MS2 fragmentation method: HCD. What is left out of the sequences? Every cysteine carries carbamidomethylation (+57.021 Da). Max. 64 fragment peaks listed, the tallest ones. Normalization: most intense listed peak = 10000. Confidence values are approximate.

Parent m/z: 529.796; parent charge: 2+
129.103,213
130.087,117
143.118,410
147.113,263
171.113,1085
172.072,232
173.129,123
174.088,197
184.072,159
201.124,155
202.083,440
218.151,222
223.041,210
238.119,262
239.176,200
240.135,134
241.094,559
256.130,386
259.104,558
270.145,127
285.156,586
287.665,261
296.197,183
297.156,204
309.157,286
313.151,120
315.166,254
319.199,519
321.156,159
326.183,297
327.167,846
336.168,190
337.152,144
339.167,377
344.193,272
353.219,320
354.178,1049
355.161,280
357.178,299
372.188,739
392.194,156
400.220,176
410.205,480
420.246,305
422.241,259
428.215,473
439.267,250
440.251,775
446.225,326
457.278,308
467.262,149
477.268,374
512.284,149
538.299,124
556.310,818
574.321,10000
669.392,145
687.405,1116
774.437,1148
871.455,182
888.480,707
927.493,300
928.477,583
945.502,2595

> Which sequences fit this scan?
- IGNSLPGTTAK 0.99

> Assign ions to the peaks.
y6	574.321
y10	945.502
y8	774.437
y7	687.405
b2	171.113
b4-H2O	354.178
y6-H2O	556.310
b4	372.188
y9	888.480
b3	285.156
y10-NH3	928.477
int. GNS-H2O	241.094
int. GNS	259.104
y3	319.199
int. PGTTA	428.215
int. NS	202.083
a2	143.118
int. PGT	256.130
y5	477.268
y4	420.246
y10-H2O	927.493
int. PGTT	357.178
b4-NH3	355.161
a4	344.193
y1	147.113
int. PGT-H2O	238.119
y6++	287.665
int. NSL	315.166
int. GN	172.072
y2	218.151
y1-H2O	129.103
int. NSL-H2O	297.156
int. NS-CO	174.088
y9-NH3	871.455
int. NS-H2O	184.072
y2-NH3	201.124
b5-H2O	467.262
y7-H2O	669.392
y1-NH3	130.087